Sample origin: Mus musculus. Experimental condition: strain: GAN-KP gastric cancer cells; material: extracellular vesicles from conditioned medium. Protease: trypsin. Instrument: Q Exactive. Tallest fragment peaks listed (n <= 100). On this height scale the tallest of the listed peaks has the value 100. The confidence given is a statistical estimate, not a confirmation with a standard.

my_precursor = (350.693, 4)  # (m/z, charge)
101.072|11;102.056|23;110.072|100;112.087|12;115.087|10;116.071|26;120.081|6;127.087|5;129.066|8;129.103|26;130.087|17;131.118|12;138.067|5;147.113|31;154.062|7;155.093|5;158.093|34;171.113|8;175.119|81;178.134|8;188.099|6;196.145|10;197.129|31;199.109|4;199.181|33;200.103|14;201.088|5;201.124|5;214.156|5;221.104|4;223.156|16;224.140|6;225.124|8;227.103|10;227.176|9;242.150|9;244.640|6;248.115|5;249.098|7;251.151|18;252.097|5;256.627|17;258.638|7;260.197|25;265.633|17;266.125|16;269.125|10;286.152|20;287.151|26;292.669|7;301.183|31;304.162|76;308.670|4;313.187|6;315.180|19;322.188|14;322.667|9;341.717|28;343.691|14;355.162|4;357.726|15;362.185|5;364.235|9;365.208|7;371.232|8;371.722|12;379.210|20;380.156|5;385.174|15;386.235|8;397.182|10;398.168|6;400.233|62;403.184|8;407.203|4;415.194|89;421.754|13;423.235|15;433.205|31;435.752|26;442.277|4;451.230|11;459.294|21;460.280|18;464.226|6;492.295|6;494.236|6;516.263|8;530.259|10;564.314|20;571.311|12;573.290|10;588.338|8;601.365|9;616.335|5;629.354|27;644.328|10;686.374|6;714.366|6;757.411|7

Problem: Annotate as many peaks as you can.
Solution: 110.072 (imm H), 415.194 (y3-H2O), 175.119 (y1), 304.162 (y2), 400.233 (b7 2+), 158.093 (y1-NH3), 199.181 (a2), 433.205 (y3), 629.354 (b5), 435.752 (b8 2+), 102.056 (imm E), 286.152 (y2-H2O), 379.210 (LHQ internal), 315.180 (b5 2+), 251.151 (LH internal), 256.627 (y4-H2O 2+), 265.633 (y4 2+), 266.125 (HQ internal), 223.156 (LH-CO internal), 371.722 (b6 2+), 112.087 (imm R-NH3), 101.072 (imm Q), 530.259 (y4), 227.103 (PE internal), 242.150 (LGA internal), 364.235 (b3), 227.176 (b2), 171.113 (LG internal), 403.184 (HQH internal), 129.066 (GA internal), 492.295 (b4), 199.109 (PE-CO internal), 355.162 (GAPE internal)

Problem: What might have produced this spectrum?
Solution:
  ILHQHLGAPEER | 99%

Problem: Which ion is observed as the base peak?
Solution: Assignment for m/z 110.072: imm H, i.e. the immonium ion of histidine.

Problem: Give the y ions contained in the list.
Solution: y1, y2, y3 and y4.

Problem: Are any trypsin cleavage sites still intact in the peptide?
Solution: Zero missed sites.